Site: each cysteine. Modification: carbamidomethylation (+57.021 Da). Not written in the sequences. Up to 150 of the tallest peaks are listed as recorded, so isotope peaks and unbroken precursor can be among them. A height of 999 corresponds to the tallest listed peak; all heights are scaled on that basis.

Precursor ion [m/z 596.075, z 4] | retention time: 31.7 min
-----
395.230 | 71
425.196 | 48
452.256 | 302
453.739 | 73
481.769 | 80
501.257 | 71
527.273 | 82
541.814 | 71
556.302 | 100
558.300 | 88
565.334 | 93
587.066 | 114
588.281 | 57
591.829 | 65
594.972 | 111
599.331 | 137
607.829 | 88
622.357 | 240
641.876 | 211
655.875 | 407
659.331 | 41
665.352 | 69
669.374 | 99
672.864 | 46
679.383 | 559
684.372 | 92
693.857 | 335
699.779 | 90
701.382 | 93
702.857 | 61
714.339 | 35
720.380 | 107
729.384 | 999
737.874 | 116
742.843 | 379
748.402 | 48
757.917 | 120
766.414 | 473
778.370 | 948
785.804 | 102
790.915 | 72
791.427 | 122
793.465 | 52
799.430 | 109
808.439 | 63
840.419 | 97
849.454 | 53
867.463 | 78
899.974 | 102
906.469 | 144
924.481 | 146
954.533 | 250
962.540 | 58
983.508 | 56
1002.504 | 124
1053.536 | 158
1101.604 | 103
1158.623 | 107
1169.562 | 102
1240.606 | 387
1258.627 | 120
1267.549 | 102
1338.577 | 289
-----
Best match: VEKPKSKVEDGIFGTSGGIGFTK, probability 0.90
Calculated monoisotopic mass: 2380.2638 Da
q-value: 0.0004
Residues whose order the peaks leave open: V1-G11, F21-K23
Matched peaks: 679.383 y7, 766.414 y8, 655.875 b12 2+, 452.256 y4, 622.357 y6, 1053.536 y11-H2O, 924.481 y10, 906.469 y10-H2O, 599.331 b11 2+, 757.917 b14 2+, 799.430 b15-H2O 2+, 899.974 b18-H2O 2+, 565.334 y5, 527.273 y11-H2O 2+, 867.463 y9, 453.739 y10-H2O 2+, 395.230 y3, 591.829 p-NH3 4+, 808.439 b15 2+, 849.454 y9-H2O, 748.402 y8-H2O

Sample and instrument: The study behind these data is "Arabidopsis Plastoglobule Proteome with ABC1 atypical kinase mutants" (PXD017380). Sample: Arabidopsis thaliana. Conditions of this sample: strain: Col-0; time: 2.5 weeks growth; medium: soil, 16 hour photoperiod. The peptides result from digestion with trypsin. The instrument in this experiment was Q Exactive.